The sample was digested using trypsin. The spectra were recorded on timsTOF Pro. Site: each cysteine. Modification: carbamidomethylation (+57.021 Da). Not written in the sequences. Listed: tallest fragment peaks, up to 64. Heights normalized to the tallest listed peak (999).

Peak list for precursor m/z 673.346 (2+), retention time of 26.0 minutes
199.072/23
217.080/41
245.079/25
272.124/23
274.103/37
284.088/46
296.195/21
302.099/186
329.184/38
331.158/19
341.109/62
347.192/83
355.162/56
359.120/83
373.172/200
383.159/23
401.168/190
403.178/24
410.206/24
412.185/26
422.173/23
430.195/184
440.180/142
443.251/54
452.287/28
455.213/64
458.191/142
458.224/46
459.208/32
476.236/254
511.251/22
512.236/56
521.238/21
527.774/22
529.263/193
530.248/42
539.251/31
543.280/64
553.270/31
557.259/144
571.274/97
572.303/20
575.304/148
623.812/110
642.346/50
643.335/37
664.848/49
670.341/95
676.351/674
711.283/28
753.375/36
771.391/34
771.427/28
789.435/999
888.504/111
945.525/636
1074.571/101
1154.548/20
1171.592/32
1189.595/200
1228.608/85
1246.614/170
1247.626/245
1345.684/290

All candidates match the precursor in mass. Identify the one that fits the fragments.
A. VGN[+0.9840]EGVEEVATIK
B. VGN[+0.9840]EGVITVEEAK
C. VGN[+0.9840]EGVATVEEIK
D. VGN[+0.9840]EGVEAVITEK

B
How many b and y ions match? 11 for A, 17 for B, 11 for C and 11 for D.

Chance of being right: 99%
Fragment annotation: y7 (789.435) | y6 (676.351) | y9 (945.525) | precursor (1345.684) | y4 (476.236) | y12+i (1247.626) | a4 (373.172) | y11 (1189.595) | a6 (529.263) | b4 (401.168) | internal GN[+0.9840]E (302.099) | a5 (430.195) | y12 (1246.614) | y5 (575.304) | b6 (557.259) | b5-H2O (440.180) | b5 (458.191) | y8 (888.504) | y12²⁺ (623.812) | y10 (1074.571) | b7 (670.341) | y12-H2O (1228.608) | y3 (347.192) | internal GN[+0.9840]EG (359.120) | internal ITVE (443.251) | a7 (642.346) | y4-H2O (458.224) | internal GN[+0.9840]E-H2O (284.088) | internal N[+0.9840]E-CO (217.080) | y3-H2O (329.184) | b8-H2O (753.375) | b8 (771.391) | y11-H2O (1171.592) | y4-NH3 (459.208) | b6-H2O (539.251) | y7-H2O (771.427) | internal N[+0.9840]E (245.079) | b4-H2O (383.159) | b3 (272.124)